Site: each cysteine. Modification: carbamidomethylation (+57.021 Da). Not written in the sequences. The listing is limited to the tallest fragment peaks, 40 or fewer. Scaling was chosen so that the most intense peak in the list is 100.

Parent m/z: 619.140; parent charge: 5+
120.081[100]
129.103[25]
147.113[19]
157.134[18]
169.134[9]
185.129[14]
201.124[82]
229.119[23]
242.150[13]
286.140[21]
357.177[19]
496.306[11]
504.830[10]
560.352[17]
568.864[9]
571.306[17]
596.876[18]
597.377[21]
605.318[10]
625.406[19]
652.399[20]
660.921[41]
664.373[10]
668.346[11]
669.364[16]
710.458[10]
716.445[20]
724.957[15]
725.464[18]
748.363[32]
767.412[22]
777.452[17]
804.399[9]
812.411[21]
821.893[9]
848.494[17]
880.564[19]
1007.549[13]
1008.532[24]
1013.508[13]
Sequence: IADSKDHVFPVNDGFQALQGIIHSILKK isolated at M+1 (0.90)
Modifications: none; Molecular formula: C141H224N38O40; Monoisotopic mass: 3089.6662 Da; Backbone bonds with an ion: 11 of 27; Measured neutral mass: 3090.664 Da (M+1 peak)
Peak identities:
120.081  imm(F)
129.103  y1-H2O+
147.113  y1+
157.134  a2+
185.129  b2+
201.124  internal-SI
242.150  internal-LQ
504.830  y9++
560.352  y10-NH3++
568.864  y10++
605.318  b11++
625.406  y11++
652.399  y12-NH3++
660.921  y12++
716.445  y13-NH3++
724.957  y13++
725.464  y6+
748.363  b14++
821.893  b15++
1013.508  b9+

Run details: The sample is from Homo sapiens. Digestion protease: trypsin. Fragmentation method: HCD.